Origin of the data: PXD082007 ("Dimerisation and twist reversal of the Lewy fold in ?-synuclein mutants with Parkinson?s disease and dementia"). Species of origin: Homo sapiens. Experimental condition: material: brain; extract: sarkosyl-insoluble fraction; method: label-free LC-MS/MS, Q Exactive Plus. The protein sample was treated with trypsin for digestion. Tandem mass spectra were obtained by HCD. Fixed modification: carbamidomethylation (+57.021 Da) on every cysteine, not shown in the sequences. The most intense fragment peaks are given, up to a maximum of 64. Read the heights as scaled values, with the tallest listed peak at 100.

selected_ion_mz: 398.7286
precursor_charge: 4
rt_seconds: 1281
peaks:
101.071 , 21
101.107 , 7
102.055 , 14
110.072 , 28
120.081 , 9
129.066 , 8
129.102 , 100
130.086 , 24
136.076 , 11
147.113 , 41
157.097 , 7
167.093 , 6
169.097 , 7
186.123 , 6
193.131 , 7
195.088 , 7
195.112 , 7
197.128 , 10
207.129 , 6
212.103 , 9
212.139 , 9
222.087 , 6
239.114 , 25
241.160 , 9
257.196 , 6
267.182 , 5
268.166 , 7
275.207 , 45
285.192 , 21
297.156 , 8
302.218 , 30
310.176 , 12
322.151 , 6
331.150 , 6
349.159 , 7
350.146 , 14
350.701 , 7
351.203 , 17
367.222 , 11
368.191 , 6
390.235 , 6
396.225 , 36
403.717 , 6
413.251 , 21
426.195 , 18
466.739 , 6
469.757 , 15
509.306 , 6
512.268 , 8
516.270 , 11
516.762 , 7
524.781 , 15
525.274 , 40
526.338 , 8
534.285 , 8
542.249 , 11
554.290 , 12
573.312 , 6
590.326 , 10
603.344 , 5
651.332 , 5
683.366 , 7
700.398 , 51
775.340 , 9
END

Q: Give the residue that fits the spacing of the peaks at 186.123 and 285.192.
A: The step is 99.069; valine (V) has residue mass 99.068 and matches it.

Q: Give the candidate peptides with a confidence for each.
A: KGVQLQTHPNVDKK (almost certain, 99%)

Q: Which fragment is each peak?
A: [(101.071, "imm(Q)"), (101.107, "a1"), (110.072, "imm(H)"), (129.102, "y1-H2O"), (130.086, "y1-NH3"), (147.113, "y1"), (157.097, "internal-GV"), (169.097, "b2-NH3"), (186.123, "b2"), (207.129, "b4 2+"), (212.103, "internal-PN"), (239.114, "internal-TH"), (257.196, "a3"), (267.182, "b3-H2O"), (268.166, "b3-NH3"), (275.207, "y2"), (285.192, "b3"), (349.159, "internal-HPN"), (350.701, "y6 2+"), (390.235, "y3"), (396.225, "b4-NH3"), (413.251, "b4"), (426.195, "internal-PNVD"), (469.757, "y8 2+"), (509.306, "b5-NH3"), (524.781, "y9-H2O 2+"), (525.274, "y9-NH3 2+"), (526.338, "b5"), (554.290, "internal-PNVDK"), (590.326, "y10 2+"), (603.344, "y5"), (683.366, "y6-NH3"), (700.398, "y6")]

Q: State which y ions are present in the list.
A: y1, y2, y3, y5, y6, y8 and y10.

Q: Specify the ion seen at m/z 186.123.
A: The ion b2 accounts for m/z 186.123: the first 2 residues (KG), charge 1+.

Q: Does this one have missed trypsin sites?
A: The enzyme failed to cut after K1 and K13, giving a count of 2.

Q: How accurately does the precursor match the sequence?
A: The m/z calculates to 398.7283, so the error is +0.7 ppm.